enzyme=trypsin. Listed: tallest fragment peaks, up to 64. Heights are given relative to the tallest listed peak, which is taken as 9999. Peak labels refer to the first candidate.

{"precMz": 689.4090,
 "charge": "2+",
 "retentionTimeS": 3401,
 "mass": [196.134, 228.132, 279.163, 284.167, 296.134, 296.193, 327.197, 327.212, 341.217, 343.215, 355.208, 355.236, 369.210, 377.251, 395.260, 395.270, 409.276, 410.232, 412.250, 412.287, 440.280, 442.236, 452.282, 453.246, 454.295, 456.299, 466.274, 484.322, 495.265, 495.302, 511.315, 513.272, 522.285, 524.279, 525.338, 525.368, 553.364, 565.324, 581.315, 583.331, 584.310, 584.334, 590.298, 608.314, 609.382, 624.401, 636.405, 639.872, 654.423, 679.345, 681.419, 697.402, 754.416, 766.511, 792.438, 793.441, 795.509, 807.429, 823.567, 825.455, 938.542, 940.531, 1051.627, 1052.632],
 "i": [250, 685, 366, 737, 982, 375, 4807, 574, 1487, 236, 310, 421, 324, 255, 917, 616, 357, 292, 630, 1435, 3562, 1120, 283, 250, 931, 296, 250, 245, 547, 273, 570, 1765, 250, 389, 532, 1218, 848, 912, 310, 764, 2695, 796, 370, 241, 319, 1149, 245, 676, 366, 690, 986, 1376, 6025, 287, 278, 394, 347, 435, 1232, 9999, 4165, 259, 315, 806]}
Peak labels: 284.167 = y2, 355.208 = y3, 442.236 = y4, 513.272 = y5, 584.310 = y6, 697.402 = y7, 754.416 = y8, 825.455 = y9, 938.542 = y10, 1051.627 = y11, 583.331 = y12(2+), 639.872 = y13(2+), 327.197 = b3, 440.280 = b4, 553.364 = b5, 624.401 = b6, 681.419 = b7, 495.265 = y5-H2O, 807.429 = y9-H2O, 412.287 = a4, 525.368 = a5, 228.132 = int(LN), 296.134 = int(SAH), 341.217 = int(LNI), 412.250 = int(NILA), 454.295 = int(LNIL)
Peptide: VLNILAGIAASAHK
How sure: firm, 99%
Chemical formula: C62H108N18O17; Calculated mass: 1376.8140 Da; Precursor mass error: -7.6 ppm; Matched intensity: 75%; Backbone bonds with an ion: 12 of 13; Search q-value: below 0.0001; Observed mass: 1376.803 Da